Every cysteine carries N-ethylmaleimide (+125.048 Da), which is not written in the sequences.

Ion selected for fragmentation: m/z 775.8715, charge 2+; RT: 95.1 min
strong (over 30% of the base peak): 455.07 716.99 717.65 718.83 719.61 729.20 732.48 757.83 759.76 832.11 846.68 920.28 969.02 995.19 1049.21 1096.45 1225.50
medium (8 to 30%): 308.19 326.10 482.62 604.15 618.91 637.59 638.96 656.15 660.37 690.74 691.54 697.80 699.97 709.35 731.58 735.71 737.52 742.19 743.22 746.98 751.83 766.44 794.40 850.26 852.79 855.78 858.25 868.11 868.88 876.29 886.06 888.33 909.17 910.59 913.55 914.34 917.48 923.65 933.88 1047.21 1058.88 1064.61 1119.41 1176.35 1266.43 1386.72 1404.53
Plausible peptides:
1. DPIETYIDGDWVK - 0.99
Modified residues: none; Formula: C71H103N15O24; Monoisotopic mass: 1549.7300 Da; Intensity explained: 25%; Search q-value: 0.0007; Order taken from the database: D1-I3, I7-D8, G9-D10, W11-V12
Ions assigned:
- 308.19: b3-H2O
- 326.10: b3
- 455.07: b4
- 604.15: y5
- 832.11: y7
- 995.19: y8
- 1096.45: y9
- 1119.41: b10
- 1225.50: y10
- 1404.53: b12

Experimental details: enzyme=trypsin. Acquisition: CID on Orbitrap Fusion Lumos. Expect fragment mass errors of up to 0.5 m/z.